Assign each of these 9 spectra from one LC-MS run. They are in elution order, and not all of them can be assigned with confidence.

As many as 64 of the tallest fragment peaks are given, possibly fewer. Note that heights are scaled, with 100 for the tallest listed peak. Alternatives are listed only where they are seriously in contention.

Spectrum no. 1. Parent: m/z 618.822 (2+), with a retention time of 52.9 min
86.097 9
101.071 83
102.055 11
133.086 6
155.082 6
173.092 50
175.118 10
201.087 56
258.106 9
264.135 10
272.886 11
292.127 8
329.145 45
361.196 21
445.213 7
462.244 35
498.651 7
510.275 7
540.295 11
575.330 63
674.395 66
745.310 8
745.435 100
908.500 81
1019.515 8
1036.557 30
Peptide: AEQPHDLSAIR (90%)
Modifications: none; Formula: C52H85N17O18; Calculated monoisotopic mass: 1235.6258 Da; Bonds covered: 4 of 10; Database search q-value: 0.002; From protein: UPF0651 protein YPL107W, mitochondrial (YPL107W, Q02873); Taxon: Saccharomyces cerevisiae; Observed mass: 1235.629 Da; Order not fixed by the main ion series: A1-E2, P4-H5, D6-I10
Explained peaks:
101.071: immonium Q
908.500: y8
674.395: y6
201.087: b2
173.092: a2
329.145: b3
1036.557: y9
102.055: immonium E
175.118: y1
86.097: immonium L/I
258.106: int(EQ)
1019.515: y9-17
510.275: y9-17^2

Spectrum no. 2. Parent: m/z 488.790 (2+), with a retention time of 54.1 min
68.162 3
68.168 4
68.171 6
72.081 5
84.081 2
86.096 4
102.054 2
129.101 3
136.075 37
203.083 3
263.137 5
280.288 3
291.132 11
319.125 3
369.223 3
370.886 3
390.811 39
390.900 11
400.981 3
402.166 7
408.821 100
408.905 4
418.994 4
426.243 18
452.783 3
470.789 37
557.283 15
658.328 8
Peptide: unidentified
Observed mass: 975.565 Da

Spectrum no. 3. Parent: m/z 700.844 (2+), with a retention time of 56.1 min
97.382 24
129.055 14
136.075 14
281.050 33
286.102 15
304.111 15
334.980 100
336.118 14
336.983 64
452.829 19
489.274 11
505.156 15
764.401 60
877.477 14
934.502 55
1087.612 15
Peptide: none found
Observed mass: 1399.673 Da

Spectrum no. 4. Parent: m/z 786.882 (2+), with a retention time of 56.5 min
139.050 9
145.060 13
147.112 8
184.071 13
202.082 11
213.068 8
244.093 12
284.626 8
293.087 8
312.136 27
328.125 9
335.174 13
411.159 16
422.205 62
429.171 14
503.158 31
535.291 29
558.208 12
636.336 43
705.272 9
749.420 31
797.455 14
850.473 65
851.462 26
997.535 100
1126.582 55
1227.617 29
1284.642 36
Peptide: unassigned
Observed mass: 1571.749 Da

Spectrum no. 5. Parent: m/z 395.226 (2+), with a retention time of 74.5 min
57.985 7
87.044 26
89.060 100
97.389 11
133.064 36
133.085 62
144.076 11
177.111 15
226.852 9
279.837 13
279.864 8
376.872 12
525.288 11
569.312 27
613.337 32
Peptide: unidentified
Observed mass: 788.437 Da

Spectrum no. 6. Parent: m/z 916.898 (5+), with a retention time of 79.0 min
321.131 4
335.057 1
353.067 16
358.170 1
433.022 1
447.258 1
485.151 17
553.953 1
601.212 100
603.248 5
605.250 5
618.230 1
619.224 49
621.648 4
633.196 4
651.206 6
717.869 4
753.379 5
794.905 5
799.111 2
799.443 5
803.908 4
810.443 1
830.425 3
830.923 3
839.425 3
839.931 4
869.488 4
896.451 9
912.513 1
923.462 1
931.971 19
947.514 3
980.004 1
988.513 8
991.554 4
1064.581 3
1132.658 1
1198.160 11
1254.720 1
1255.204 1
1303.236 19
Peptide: none found
Observed mass: 4579.454 Da

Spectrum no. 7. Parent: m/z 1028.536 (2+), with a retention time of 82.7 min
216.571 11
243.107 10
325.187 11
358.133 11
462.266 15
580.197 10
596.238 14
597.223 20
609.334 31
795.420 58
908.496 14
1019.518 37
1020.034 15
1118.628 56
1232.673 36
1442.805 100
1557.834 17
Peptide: QQNQDPINPLIWFSISR (99%)
Modifications: none; Formula: C93H142N26O27; Calculated monoisotopic mass: 2055.0538 Da; Bonds covered: 8 of 16; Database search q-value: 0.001; From protein: Nucleolar pre-ribosomal-associated protein 1 (URB1, P34241); Taxon: Saccharomyces cerevisiae; Observed mass: 2055.057 Da; Order not fixed by the main ion series: Q1-Q4, P6-I7, P9-L10, S14-R17
Explained peaks:
1442.805: y12
795.420: y6
1118.628: y9
1019.518: prec-18^2
1232.673: y10
609.334: y5
597.223: b5-17
1557.834: y13
462.266: y4
908.496: y7
596.238: b5-18
325.187: int(PIN)
358.133: int(NQD)
243.107: int(QN)

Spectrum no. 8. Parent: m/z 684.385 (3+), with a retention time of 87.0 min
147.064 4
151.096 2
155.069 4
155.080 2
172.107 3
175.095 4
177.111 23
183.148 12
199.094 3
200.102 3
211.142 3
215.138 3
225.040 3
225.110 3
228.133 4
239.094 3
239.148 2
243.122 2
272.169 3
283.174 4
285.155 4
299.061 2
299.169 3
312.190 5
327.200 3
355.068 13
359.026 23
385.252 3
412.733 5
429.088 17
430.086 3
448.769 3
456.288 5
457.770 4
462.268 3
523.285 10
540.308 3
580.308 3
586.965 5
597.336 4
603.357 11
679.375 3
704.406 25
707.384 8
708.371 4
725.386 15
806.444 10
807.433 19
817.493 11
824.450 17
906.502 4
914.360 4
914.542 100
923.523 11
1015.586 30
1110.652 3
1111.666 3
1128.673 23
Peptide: none found
Observed mass: 2050.133 Da

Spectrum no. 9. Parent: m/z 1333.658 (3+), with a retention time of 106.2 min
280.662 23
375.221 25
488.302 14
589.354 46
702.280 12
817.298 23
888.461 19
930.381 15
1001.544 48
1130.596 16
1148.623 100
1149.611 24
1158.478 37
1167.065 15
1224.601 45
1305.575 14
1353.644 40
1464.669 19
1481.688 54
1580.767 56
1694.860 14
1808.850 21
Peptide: SKIDTLTELFPDWTSDDLIDIVQEYDDLETIIDK (90%)
Modifications: none; Formula: C179H276N38O65; Calculated monoisotopic mass: 3997.9460 Da; Bonds covered: 11 of 33; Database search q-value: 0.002; From protein: RNA polymerase II degradation factor 1 (DEF1, P35732); Taxon: Saccharomyces cerevisiae; Observed mass: 3997.952 Da; Order not fixed by the main ion series: S1-E8, P11-I19, D20-I21, Y25-E29, I32-K34
Explained peaks:
1148.623: b10
1580.767: y13
1481.688: y12
1001.544: b9
589.354: y5
1224.601: y10
1353.644: y11
375.221: y3
1808.850: y15
888.461: b8
1464.669: y12-17
1130.596: b10-18
488.302: y4

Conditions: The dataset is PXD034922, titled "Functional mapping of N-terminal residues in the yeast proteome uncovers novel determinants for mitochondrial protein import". The material is from Saccharomyces cerevisiae. IgG affinity purification of protein A-tagged NAT subunits with ribosomes; overnight trypsin digestion; nanoLC C18 50 cm column, 98 min gradient; Q Exactive Plus, positive mode, Top20 data-dependent HCD. The proteins underwent trypsin digestion. Fragmentation was carried out by HCD.